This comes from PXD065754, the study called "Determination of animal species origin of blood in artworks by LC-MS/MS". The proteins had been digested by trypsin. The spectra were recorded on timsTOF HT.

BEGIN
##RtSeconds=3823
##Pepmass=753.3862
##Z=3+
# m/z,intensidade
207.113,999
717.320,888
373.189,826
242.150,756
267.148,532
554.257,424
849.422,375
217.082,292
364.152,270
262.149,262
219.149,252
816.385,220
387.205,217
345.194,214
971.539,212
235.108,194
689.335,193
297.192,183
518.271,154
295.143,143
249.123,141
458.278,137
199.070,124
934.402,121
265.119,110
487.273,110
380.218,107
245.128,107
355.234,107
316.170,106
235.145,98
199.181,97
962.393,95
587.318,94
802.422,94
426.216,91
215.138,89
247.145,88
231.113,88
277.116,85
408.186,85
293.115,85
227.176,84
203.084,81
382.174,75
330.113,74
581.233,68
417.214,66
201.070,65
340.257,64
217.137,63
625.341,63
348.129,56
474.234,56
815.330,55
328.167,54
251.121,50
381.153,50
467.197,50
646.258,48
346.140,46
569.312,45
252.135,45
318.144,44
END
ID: FFSSFGNLSSPTAILGNPM[Oxidation]VR
Match probability: 35%
Observed mass: 2257.137 Da
Peaks accounted for:
m/z 518.271: y4
m/z 689.335: y6
m/z 802.422: y7
m/z 295.143: b2
m/z 382.174: b3
m/z 625.341: y6-CH4SO
m/z 267.148: a2